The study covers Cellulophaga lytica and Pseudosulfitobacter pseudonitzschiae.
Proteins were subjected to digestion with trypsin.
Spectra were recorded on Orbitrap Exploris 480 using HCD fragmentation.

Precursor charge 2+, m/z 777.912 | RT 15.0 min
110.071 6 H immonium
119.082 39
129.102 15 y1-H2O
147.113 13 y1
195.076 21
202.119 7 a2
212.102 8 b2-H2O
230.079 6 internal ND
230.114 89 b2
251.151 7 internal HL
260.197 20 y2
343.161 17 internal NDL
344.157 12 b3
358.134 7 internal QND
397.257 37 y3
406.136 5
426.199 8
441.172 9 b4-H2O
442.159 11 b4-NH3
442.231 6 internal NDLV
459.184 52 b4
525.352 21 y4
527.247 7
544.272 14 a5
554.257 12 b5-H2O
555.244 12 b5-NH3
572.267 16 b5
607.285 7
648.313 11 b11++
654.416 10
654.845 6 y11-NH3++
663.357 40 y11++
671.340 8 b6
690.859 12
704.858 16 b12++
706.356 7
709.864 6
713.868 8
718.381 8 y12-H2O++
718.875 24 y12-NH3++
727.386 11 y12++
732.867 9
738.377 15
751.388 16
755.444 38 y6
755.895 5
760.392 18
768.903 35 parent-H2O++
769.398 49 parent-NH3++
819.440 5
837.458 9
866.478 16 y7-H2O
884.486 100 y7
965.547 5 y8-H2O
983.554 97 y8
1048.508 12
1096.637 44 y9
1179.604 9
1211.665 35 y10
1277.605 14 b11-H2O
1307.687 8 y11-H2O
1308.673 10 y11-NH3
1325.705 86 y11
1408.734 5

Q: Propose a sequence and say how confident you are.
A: TQNDLVETEKHLK (0.99)

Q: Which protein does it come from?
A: 3-oxoacyl-(Acyl-carrier-protein) reductase (Celly_0716, F0RBT3, Cellulophaga lytica), residues 35 to 47.

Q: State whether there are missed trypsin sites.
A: It contains 1, located after K10.

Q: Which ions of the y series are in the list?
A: y1, y2, y3, y4, y6, y7, y8, y9, y10, y11 and y12.

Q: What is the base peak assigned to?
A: The annotation at m/z 884.486 is y7, which stands for the last 7 residues (ETEKHLK), charge 1+.